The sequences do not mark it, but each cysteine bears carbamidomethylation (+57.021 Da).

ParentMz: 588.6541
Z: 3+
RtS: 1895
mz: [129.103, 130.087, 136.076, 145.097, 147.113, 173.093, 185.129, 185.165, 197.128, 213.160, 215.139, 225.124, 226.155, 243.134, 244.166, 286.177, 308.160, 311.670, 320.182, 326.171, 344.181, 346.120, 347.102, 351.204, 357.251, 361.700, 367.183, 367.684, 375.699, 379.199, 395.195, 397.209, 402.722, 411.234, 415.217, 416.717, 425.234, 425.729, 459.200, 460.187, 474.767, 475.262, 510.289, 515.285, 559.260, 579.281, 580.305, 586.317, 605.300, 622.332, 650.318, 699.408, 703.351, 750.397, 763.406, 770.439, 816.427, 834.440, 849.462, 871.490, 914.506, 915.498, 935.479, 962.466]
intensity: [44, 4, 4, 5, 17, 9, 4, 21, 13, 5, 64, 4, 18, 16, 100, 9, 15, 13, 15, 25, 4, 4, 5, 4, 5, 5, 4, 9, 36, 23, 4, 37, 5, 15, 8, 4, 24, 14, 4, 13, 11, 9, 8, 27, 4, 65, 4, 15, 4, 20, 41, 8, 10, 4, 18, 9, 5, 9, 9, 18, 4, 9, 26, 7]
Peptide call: KIQDHQVVIN(+0.98)CAIPK
Probability correct: 98%
Alternative assignments: none
Modified residues: deamidation on N10; Chemical formula: C77H130N22O23S; Mass error: +0.3 ppm; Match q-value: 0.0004; Source protein: Protein enabled homolog (ENAH, Q8N8S7); Residues: 52-66; Species: Homo sapiens; Observed mass: 1762.940 Da; Stretches of unproven order: K1-H5, N10-A12
Labelled peaks: 129.103 [y1-H2O], 130.087 [y1-NH3], 147.113 [y1], 226.155 [y2-H2O], 244.166 [y2], 311.670 [b5++], 347.102 [internal N(+0.98)CA], 357.251 [y3], 367.183 [b6-NH3++], 375.699 [b6++], 416.717 [b7-NH3++], 425.234 [b7++], 460.187 [internal IN(+0.98)CA], 474.767 [b8++], 580.305 [b10-NH3++], 605.300 [b5-NH3], 622.332 [b5], 703.351 [y6], 750.397 [b6], 816.427 [y7], 849.462 [b7], 915.498 [y8]

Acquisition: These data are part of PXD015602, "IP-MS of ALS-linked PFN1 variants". Sample organism: Homo sapiens. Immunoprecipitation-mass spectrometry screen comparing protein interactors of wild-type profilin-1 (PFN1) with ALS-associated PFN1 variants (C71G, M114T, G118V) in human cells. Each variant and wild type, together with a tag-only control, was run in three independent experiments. Digestion: trypsin. Precursors were fragmented using HCD; instrument: Q Exactive.